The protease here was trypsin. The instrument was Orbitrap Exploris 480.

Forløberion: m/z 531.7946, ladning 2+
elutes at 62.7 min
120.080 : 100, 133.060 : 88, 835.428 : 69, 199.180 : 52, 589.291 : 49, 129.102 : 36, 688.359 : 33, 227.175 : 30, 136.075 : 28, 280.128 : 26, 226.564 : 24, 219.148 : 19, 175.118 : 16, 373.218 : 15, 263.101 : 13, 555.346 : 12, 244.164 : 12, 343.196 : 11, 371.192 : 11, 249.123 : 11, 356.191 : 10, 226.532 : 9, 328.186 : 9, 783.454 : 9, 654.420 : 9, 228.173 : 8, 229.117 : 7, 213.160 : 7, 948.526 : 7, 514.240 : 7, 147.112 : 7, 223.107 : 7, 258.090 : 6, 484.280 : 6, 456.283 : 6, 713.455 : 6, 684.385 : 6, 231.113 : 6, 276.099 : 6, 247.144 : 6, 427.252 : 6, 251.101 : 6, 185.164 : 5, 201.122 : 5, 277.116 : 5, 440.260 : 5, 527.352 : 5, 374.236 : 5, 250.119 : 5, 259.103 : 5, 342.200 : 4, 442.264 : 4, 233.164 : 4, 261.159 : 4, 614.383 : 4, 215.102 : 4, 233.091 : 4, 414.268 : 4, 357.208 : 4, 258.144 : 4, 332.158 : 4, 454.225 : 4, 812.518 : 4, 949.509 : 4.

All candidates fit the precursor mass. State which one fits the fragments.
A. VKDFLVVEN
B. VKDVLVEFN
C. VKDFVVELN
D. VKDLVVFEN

B

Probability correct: 99%
Peak annotations:
mz,ion
133.060,y1 +N
280.128,y2 +F
835.428,y7
228.173,b2 +VK
343.196,b3 +D
442.264,b4 +V
555.346,b5 +L
654.420,b6 +V
783.454,b7 +E
263.101,y2-NH3
414.268,a4
527.352,a5
328.186,internal-DVL
342.200,internal-LVE
427.252,internal-DVLV
456.283,internal-KDVL
120.080,imm F